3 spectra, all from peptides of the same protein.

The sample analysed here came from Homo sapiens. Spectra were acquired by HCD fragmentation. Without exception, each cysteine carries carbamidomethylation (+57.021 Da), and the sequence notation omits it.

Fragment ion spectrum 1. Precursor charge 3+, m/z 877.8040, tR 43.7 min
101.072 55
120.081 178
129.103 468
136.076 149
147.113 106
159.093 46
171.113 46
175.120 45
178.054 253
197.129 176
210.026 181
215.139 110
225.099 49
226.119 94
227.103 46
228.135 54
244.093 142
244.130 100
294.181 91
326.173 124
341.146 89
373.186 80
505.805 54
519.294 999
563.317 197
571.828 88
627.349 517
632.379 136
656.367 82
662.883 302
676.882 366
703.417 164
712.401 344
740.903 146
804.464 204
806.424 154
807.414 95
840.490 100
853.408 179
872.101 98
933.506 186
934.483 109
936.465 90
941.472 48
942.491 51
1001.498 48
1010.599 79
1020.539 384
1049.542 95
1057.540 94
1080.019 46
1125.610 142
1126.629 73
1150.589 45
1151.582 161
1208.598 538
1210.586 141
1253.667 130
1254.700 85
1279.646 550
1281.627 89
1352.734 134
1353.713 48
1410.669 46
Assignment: KDVDRIIGLDQVAGMSETALPGAFK [near certain]
Interpreted peaks:
101.072 Imm-Q
120.081 Imm-F
129.103 y1-H2O
147.113 y1
171.113 int(IG)
226.119 b2-H2O
227.103 b2-NH3
228.135 int(QV)
244.093 int(DQ)
244.130 b2
294.181 y2
326.173 b3-NH3
373.186 int(PGAF)
505.805 b9^2+
519.294 y5
563.317 b10^2+
627.349 b11^2+
632.379 y6
676.882 b12^2+
703.417 y7
712.401 b13^2+
740.903 b14^2+
804.464 y8
806.424 b15^2+
840.490 b7
933.506 y9
1010.599 b9
1020.539 y10
1151.582 y11
1208.598 y12
1279.646 y13

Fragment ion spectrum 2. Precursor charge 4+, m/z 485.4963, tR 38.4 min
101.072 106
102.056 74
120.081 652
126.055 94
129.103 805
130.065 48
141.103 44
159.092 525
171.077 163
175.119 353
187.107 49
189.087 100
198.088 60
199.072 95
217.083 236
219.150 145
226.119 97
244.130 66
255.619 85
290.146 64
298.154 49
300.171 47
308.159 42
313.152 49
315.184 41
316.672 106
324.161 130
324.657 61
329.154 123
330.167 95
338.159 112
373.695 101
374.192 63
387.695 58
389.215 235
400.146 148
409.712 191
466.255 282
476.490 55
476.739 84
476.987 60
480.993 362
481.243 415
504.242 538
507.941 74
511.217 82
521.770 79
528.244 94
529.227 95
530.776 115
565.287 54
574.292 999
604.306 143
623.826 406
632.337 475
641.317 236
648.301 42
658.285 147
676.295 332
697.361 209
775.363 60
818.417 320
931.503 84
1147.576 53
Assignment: QSSDKFVSELWKDVDR [near certain]
Interpreted peaks:
101.072 a1
102.056 Imm-E
120.081 Imm-F
159.092 Imm-W
175.119 y1
187.107 int(VS)
189.087 int(SE-CO)
198.088 b2-H2O
199.072 b2-NH3
217.083 int(SE)
244.130 int(DK)
290.146 y2
300.171 int(LW)
308.159 y5-NH3^2+
315.184 int(WK)
316.672 y5^2+
330.167 int(SEL)
338.159 b6-H2O^2+
387.695 b7-H2O^2+
389.215 y3
400.146 b4-H2O
409.712 y6^2+
466.255 y7^2+
480.993 parent-H2O^4+
481.243 parent-NH3^4+
504.242 y4
507.941 y12^3+
521.770 y8-H2O^2+
528.244 b5-H2O
529.227 b5-NH3
530.776 y8^2+
565.287 y9-H2O^2+
574.292 y9^2+
604.306 y15^3+
623.826 y10^2+
632.337 y5
676.295 b6-NH3
697.361 y11^2+
775.363 b7-NH3
818.417 y6
931.503 y7
1147.576 y9

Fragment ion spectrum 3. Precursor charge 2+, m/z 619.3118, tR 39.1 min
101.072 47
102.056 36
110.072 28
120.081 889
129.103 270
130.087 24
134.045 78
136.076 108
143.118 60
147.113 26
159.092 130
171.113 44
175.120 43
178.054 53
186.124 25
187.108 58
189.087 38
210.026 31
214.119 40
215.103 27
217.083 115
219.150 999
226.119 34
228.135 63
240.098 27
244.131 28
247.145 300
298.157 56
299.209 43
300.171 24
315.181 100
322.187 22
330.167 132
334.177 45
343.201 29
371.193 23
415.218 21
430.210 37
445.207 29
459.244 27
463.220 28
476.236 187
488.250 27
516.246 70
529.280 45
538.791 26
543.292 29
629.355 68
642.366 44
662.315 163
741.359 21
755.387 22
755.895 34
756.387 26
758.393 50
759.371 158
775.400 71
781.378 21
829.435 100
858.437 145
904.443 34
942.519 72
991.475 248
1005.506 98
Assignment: FVSELWKDVD [near certain]
Interpreted peaks:
102.056 Imm-E
120.081 Imm-F
134.045 y1
159.092 Imm-W
187.108 int(VS)
189.087 int(SE-CO)
215.103 y2-H2O
217.083 int(SE)
219.150 a2
244.131 int(KD)
247.145 b2
300.171 int(LW)
315.181 int(WK)
330.167 int(SEL)
334.177 b3
343.201 int(KDV)
430.210 int(WKD)
445.207 b4-H2O
463.220 b4
476.236 y4
516.246 int(SELW)
529.280 int(WKDV)
543.292 int(LWKD)
662.315 y5
775.400 y6
904.443 y7
991.475 y8
1005.506 b8

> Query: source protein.
Myosin-9 (MYH9, P35579).